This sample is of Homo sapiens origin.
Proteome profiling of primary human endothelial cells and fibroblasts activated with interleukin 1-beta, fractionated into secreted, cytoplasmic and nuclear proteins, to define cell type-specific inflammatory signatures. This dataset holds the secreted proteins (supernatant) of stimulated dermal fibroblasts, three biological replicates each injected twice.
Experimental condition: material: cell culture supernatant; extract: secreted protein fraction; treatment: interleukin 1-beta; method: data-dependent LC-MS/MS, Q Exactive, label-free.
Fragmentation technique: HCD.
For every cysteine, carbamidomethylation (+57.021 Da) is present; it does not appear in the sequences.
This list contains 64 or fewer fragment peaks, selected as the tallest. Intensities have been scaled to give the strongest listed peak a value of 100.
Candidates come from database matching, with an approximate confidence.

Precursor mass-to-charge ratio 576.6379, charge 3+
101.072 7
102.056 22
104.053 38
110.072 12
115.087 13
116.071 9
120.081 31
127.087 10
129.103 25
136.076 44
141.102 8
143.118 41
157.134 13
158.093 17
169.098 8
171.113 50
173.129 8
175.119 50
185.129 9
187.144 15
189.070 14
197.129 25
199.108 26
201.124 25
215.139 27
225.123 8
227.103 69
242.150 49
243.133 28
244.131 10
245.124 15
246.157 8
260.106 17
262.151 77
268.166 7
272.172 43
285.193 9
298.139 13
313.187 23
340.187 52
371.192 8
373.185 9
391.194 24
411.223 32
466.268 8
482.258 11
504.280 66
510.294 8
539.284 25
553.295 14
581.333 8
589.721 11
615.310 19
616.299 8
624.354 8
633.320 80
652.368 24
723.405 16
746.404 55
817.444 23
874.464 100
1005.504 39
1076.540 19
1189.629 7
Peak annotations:
175.119: y1 +R
262.151: y2 +S
391.194: y3 +E
504.280: y4 +L
633.320: y5 +E
746.404: y6 +L
817.444: y7 +A
874.464: y8 +G
1005.504: y9 +M
1076.540: y10 +A
1189.629: y11 +L
171.113: b2 +VA
242.150: b3 +A
313.187: b4 +A
539.284: b6 +PE
652.368: b7 +L
723.405: b8 +A
158.093: y1-NH3
245.124: y2-NH3
373.185: y3-H2O
244.131: y4-NH3^2+
615.310: y5-H2O
616.299: y5-NH3
143.118: a2
285.193: a4
141.102: AP-CO internal
157.134: LA-CO internal
169.098: AP internal
185.129: LA internal
189.070: MG internal
199.108: PE-CO internal
215.139: EL-CO internal
225.123: EL-H2O internal
227.103: PE internal
243.133: EL internal
260.106: AMG internal
298.139: APE internal
340.187: PEL internal
371.192: GALE internal
411.223: APEL internal
102.056: imm. E
104.053: imm. M
Proposed sequence: VAAAPELAMGALELESR
Confidence in the match: very high
Formula: C74H126N20O25S
Calculated mass: 1726.8924 Da
Share of listed intensity explained: 78%
Cleavages seen: 14 of 16
Source protein: Sulfhydryl oxidase 1 (QSOX1, O00391)
Protein positions: 558-574
Precursor neutral mass: 1726.892 Da
Order not shown by the fragments: V1-A2, P5-E6